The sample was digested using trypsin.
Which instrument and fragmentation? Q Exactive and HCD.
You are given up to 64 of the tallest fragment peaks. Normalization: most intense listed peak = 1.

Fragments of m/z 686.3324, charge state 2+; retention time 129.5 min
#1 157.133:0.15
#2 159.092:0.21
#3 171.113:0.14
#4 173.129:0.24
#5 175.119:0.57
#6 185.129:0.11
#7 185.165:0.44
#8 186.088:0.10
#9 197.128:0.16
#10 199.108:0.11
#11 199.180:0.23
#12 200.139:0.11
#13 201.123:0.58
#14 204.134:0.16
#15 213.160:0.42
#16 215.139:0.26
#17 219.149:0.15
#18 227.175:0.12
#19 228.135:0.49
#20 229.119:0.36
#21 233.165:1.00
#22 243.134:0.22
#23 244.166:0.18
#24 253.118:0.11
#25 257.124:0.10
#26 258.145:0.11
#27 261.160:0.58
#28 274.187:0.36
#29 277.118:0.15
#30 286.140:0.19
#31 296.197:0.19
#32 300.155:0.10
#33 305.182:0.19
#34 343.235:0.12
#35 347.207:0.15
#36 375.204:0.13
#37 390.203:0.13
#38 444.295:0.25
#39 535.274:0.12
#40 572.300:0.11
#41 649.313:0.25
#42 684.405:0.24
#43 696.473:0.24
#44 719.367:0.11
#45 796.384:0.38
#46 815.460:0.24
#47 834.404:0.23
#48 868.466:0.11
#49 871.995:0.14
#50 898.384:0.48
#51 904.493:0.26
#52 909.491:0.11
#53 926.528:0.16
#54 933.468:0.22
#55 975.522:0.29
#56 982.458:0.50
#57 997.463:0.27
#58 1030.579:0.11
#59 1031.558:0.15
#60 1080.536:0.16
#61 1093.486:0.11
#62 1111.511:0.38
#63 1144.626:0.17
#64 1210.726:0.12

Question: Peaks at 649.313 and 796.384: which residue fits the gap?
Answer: Subtraction gives 147.071, which matches the residue mass of phenylalanine (F) (147.068).

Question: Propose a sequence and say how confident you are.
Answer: LFEWFNTETGK (prob. 99%)

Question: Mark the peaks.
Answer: 204.13: y2, 305.18: y3, 535.27: y5, 649.31: y6, 796.38: y7, 982.46: y8, 1111.51: y9, 261.16: b2, 390.20: b3, 1093.49: y9-H2O, 233.17: a2, 159.09: imm(W)

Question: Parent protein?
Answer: Putative L-lysine 2,3-aminomutase aq_1632 (aq_1632, O67554), residues 194 to 204.

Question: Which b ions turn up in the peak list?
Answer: b2 and b3.

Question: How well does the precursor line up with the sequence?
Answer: The calculated m/z comes out at 686.3326, for an error of -0.3 ppm.

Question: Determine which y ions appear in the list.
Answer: y2, y3, y5, y6, y7, y8 and y9.